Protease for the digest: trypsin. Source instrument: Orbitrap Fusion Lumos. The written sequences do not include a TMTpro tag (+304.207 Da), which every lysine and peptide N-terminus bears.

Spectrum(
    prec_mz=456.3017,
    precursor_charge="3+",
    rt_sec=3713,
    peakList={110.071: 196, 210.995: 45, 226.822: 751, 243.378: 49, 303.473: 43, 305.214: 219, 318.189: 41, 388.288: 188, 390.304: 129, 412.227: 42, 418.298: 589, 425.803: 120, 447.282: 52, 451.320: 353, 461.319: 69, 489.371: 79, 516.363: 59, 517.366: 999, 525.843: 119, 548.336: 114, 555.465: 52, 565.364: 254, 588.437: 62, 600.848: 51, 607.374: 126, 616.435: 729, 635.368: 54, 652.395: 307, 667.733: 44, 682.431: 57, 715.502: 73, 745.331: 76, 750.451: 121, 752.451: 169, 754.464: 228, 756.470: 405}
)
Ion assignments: 451.32 is y1; 565.36 is y2; 652.40 is y3; 418.30 is b1; 517.37 is b2; 616.44 is b3; 715.50 is b4; 548.34 is y2-NH3; 635.37 is y3-NH3; 318.19 is y3-NH3^2+; 390.30 is a1; 489.37 is a2; 588.44 is a3; 305.21 is cleaved tag
Best hit: LVVVSNK
Confidence in the match: 0.99
Lower-ranked matches: none close
Modified residues: only the fixed ones; Formula: C50[13C]14H113N11[15N]4O16; Calculated mass: 1365.8841 Da; Mass error: -0.6 ppm; Bond coverage: 6 of 6; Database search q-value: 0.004; Neutral mass: 1365.883 Da; Residues whose order the peaks leave open: none